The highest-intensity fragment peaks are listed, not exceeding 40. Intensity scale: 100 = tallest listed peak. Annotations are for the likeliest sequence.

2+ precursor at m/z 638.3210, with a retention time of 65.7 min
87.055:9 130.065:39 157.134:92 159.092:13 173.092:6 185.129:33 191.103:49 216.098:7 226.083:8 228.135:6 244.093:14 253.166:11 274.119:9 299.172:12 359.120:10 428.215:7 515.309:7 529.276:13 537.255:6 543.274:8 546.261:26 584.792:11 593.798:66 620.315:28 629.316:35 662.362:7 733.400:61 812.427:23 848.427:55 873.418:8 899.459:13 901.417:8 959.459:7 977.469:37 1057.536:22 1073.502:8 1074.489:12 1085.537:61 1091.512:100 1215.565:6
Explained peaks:
87.055 → Imm-N
157.134 → a2
159.092 → Imm-W
173.092 → y2-18
185.129 → b2
191.103 → y2
216.098 → internal NE-28
226.083 → internal NE-18
228.135 → internal LN
244.093 → internal NE
274.119 → internal SW
299.172 → b3
359.120 → internal NED
428.215 → b4
537.255 → y9-18(2+)
543.274 → b9(2+)
546.261 → y9(2+)
584.792 → b10-18(2+)
593.798 → b10(2+)
620.315 → y5
629.316 → p-18(2+)
733.400 → y6
812.427 → b7
848.427 → y7
899.459 → b8
959.459 → y8-18
977.469 → y8
1073.502 → y9-18
1074.489 → y9-17
1085.537 → b9
1091.512 → y9
Candidate: ALNEDLRSWTA
Reliability: very strong, 99%
Mods: none | Molecular formula: C55H86N16O19 | Calculated monoisotopic mass: 1274.6255 Da | Backbone bonds with an ion: 9 of 10 | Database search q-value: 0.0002 | Precursor neutral mass: 1274.627 Da

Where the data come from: Source organism: Homo sapiens. The sample: run type: fraction series; strain: SK-N-MC expressing HLA-A*02:01; material: cells; health: Ewing sarcoma; treatment: interferon gamma; dose: 100 IU/mL; time: 24 h; extract: HLA class I peptides (bb7.2 immunoprecipitation); fraction: 1. Peptides analyzed as is, no protease digest. Peptides were fragmented with HCD and the spectra were recorded on Orbitrap Fusion.